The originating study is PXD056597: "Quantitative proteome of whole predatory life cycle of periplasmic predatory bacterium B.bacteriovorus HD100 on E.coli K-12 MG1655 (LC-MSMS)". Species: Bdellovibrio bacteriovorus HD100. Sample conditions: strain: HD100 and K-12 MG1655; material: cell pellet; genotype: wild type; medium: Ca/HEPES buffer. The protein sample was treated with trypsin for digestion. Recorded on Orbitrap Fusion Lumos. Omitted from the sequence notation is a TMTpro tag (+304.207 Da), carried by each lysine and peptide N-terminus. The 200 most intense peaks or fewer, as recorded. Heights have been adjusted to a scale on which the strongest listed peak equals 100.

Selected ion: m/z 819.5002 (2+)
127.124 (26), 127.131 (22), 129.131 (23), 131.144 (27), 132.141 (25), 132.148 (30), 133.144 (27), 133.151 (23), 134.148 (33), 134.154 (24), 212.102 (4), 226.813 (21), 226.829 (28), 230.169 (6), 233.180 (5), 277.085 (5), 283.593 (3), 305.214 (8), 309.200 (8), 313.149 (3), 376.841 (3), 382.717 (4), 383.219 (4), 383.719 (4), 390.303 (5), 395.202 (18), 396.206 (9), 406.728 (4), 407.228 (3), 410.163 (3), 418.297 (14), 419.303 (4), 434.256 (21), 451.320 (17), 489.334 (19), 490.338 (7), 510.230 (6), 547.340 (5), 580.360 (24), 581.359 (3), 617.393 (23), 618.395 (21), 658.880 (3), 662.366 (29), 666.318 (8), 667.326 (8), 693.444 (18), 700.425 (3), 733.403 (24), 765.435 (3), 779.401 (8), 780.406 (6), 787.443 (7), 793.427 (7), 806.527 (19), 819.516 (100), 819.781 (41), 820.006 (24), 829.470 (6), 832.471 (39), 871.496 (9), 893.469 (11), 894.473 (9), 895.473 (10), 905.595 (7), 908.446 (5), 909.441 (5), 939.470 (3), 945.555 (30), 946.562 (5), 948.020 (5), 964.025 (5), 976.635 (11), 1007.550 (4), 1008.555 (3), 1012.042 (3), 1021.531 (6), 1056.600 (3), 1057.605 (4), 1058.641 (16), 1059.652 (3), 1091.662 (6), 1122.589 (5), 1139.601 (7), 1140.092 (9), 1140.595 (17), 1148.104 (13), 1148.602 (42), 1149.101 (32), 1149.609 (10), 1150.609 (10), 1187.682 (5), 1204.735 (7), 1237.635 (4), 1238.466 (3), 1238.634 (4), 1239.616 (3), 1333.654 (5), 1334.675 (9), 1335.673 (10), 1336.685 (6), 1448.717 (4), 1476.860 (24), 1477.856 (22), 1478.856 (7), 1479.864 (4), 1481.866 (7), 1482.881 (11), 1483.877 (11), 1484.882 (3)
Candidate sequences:
  EIDAVLIEK (confidence 0.99)
Monoisotopic mass: 1636.9897 Da
Precursor error: -2.3 ppm
Matched intensity: 40%
Backbone bonds with an ion: 8 of 8
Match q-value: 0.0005
Measured neutral mass: 1636.986 Da
Fragment matches: 127.124 [reporter ion]; 127.131 [reporter ion]; 129.131 [reporter ion]; 131.144 [reporter ion]; 132.141 [reporter ion]; 132.148 [reporter ion]; 133.144 [reporter ion]; 133.151 [reporter ion]; 134.148 [reporter ion]; 134.154 [reporter ion]; 305.214 [tag ion]; 434.256 [b1]; 451.320 [y1]; 547.340 [b2]; 580.360 [y2]; 581.359 [y2 isotope]; 662.366 [b3]; 693.444 [y3]; 733.403 [b4]; 806.527 [y4]; 832.471 [b5]; 905.595 [y5]; 945.555 [b6]; 946.562 [b6 isotope]; 976.635 [y6]; 1058.641 [b7]; 1059.652 [b7 isotope]; 1091.662 [y7]; 1187.682 [b8]; 1204.735 [y8]
Likely co-fragmented peptide: LAQM(+15.99)EINPGGTLELGVDYGR [z=3] - 395.202 [y3]; 489.334 [b2]; 510.230 [y4]; 617.393 [b3]; 666.318 [y6]; 779.401 [y7]; 893.469 [b5]; 908.446 [y8]; 1021.531 [y9]